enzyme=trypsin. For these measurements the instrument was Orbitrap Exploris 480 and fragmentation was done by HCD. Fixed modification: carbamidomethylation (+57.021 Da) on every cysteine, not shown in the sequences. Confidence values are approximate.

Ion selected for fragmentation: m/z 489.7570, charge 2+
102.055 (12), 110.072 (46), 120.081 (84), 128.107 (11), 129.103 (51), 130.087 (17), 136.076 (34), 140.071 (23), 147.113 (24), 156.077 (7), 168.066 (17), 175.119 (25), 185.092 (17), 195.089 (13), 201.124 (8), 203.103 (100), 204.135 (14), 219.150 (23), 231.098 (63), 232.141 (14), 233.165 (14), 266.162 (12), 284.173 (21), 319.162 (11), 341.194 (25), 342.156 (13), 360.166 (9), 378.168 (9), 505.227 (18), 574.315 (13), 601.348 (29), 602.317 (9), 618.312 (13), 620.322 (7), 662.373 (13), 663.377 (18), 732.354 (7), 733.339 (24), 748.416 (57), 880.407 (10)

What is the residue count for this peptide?
Number of residues: 8.

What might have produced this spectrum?
TEFLFGHK
P(correct): 99%

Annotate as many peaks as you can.
147.113,y1
284.173,y2
341.194,y3
601.348,y5
748.416,y6
231.098,b2
378.168,b3
129.103,y1-18
130.087,y1-17
266.162,y2-18
203.103,a2
195.089,int(GH)
342.156,int(FGH)
102.055,immonium E
110.072,immonium H
120.081,immonium F
Likely interfering peptide: VFDIGEDGK (2+), giving y2 204.135, y3 319.162, y5 505.227, y6 618.312, y7 733.339, y8 880.407